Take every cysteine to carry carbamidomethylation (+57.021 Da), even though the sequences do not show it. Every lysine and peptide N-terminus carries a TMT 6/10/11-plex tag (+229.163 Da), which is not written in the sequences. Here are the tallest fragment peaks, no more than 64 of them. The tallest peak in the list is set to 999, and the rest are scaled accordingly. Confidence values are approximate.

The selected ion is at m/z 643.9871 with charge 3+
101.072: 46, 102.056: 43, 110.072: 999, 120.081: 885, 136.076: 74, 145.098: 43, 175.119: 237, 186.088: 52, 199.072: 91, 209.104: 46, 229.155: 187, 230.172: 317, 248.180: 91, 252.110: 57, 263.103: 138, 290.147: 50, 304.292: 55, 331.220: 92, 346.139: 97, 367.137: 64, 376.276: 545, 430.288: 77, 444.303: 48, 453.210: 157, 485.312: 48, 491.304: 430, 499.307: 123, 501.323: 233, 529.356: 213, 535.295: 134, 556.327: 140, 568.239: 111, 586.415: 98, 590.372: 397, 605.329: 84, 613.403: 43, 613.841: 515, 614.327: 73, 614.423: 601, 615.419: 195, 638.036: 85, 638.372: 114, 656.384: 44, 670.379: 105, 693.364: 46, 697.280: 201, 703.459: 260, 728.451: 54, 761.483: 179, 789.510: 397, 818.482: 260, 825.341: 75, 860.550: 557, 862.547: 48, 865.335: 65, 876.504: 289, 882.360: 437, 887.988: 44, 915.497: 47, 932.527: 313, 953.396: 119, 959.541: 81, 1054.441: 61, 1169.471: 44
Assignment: TLGLFDTAGQEDYDR, 0.99
PTMs: only the fixed ones; Monoisotopic mass: 1928.9319 Da; Precursor error: +3.9 ppm; Bond coverage: 13 of 14; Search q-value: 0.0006; From protein: Cell division control protein 42 homolog (Cdc42, Q8CFN2); Taxon: Rattus norvegicus
Fragment ions: 120.081 = immonium F, 882.360 = y7, 230.172 = cleaved tag, 876.504 = b6, 175.119 = y1, 501.323 = b3, 697.280 = y5, 761.483 = b5, 453.210 = y3, 953.396 = y8, 568.239 = y4, 331.220 = b1, 959.541 = b7-H2O, 825.341 = y6, 136.076 = immonium Y, 865.335 = y7-NH3, 1054.441 = y9, 290.147 = y2, 444.303 = b2, 101.072 = immonium Q, 1169.471 = y10, 102.056 = immonium E

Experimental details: Species: Rattus norvegicus. Sample details: material: adenohypophysis; multiplexed conditions: negative control and GnRH (gonadorelin) treated. The digestion used trypsin. Which instrument and fragmentation? Q Exactive HF and HCD.